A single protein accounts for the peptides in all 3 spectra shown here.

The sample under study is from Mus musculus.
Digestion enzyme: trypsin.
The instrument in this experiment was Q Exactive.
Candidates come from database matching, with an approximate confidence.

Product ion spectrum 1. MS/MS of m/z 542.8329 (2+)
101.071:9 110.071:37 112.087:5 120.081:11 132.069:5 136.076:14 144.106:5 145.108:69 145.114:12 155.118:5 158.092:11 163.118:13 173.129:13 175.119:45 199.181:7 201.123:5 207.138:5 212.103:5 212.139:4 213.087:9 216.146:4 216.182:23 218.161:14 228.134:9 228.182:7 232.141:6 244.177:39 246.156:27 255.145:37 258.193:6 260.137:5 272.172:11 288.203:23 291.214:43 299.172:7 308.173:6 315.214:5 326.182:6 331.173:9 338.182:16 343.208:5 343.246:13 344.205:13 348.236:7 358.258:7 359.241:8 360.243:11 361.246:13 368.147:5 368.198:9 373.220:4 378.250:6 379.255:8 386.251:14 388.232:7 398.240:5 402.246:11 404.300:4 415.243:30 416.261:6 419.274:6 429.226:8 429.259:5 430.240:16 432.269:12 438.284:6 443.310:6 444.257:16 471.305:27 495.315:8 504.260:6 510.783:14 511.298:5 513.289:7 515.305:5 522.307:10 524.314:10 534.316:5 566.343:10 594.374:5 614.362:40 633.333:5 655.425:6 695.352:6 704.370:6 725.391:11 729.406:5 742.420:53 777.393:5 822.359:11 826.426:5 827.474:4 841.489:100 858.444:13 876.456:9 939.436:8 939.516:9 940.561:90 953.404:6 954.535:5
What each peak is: 175.119 is y(1) +R | 272.172 is y(2) +P | 343.208 is y(3) +A | 430.240 is y(4) +S | 614.362 is y(6) +AI | 742.420 is y(7) +Q | 841.489 is y(8) +V | 244.177 is b(1) +(+144.10)-V | 343.246 is b(2) +V | 471.305 is b(3) +Q | 655.425 is b(5) +AI | 158.092 is y(1)-NH3 | 255.145 is y(2)-NH3 | 326.182 is y(3)-NH3 | 299.172 is y(6)-NH3 2+ | 725.391 is y(7)-NH3 | 216.182 is a(1) | 443.310 is a(3) | 534.316 is prec-NH3 2+ | 101.071 is immonium Q | 112.087 is immonium R-NH3 | 145.108 is cleaved tag
Ranking:
1. (+144.10)-VVQAISAPR (confidence 0.99)

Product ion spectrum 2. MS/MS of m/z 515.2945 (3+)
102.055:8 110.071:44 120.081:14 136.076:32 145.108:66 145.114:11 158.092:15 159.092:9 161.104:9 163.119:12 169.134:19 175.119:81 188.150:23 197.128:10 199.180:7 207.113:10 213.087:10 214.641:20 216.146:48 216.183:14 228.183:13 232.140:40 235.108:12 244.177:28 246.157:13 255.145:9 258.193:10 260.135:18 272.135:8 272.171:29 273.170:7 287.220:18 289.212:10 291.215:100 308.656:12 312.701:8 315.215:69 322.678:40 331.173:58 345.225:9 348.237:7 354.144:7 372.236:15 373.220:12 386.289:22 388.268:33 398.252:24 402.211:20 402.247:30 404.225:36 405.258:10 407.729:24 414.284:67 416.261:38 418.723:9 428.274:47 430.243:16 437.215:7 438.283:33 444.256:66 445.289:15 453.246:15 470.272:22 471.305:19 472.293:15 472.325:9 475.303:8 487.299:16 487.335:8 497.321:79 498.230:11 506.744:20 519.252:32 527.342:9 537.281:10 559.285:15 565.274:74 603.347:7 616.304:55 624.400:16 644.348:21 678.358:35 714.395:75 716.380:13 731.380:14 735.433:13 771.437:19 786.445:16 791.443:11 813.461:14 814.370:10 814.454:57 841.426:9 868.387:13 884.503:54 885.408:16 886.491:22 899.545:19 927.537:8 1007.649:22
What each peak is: 291.215 is y(1) +K(+144.10) | 428.274 is y(2) +H | 214.641 is y(2) 2+ | 527.342 is y(3) +V | 624.400 is y(4) +P | 312.701 is y(4) 2+ | 437.215 is b(2) +(+144.10)-EY | 565.274 is b(3) +Q | 678.358 is b(4) +I | 791.443 is b(5) +I | 735.433 is y(5)-H2O | 246.157 is a(1) | 537.281 is a(3) | 102.055 is immonium E | 110.071 is immonium H | 136.076 is immonium Y | 145.108 is cleaved tag
Ranking:
1. (+144.10)-EYQIIEPVHK(+144.10) (confidence 0.99)

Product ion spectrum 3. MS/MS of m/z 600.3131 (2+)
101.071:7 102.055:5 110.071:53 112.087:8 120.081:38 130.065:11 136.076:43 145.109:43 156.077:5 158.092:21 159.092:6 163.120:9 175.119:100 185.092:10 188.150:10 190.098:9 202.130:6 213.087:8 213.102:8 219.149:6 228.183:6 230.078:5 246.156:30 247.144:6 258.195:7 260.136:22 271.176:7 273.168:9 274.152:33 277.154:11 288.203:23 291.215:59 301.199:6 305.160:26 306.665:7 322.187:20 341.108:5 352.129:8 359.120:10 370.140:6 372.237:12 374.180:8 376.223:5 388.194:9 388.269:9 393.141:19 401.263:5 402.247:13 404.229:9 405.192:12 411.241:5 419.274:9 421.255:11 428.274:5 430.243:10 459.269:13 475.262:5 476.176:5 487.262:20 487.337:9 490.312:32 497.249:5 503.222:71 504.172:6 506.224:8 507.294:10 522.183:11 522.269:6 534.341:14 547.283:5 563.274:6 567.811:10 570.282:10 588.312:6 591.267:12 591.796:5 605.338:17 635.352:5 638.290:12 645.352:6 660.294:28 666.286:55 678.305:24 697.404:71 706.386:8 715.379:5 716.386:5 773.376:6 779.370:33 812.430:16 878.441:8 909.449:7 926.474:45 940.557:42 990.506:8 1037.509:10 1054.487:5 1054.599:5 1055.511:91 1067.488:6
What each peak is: 175.119 is y(1) +R | 322.187 is y(2) +F | 421.255 is y(3) +V | 534.341 is y(4) +I | 697.404 is y(5) +Y | 812.430 is y(6) +D | 926.474 is y(7) +N | 274.152 is b(1) +(+144.10)-E | 388.194 is b(2) +N | 503.222 is b(3) +D | 666.286 is b(4) +Y | 779.370 is b(5) +I | 878.441 is b(6) +V | 158.092 is y(1)-NH3 | 305.160 is y(2)-NH3 | 404.229 is y(3)-NH3 | 909.449 is y(7)-NH3 | 246.156 is a(1) | 638.290 is a(4) | 591.796 is prec-NH3 2+ | 219.149 is internal VF-CO | 230.078 is internal ND | 247.144 is internal VF | 277.154 is internal YI | 376.223 is internal YIV | 393.141 is internal NDY | 506.224 is internal NDYI | 102.055 is immonium E | 112.087 is immonium R-NH3 | 120.081 is immonium F | 136.076 is immonium Y | 145.109 is cleaved tag
Ranking:
1. (+144.10)-ENDYIVFR (confidence 0.99)

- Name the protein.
  Cyclic nucleotide-binding domain-containing protein 2 (Cnbd2, Q9D5U8).

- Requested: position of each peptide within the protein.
  EYQIIEPVHK (135-144), ENDYIVFR (579-586), VVQAISAPR (648-656).

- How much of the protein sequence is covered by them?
  They cover 27 of 673 residues (4%).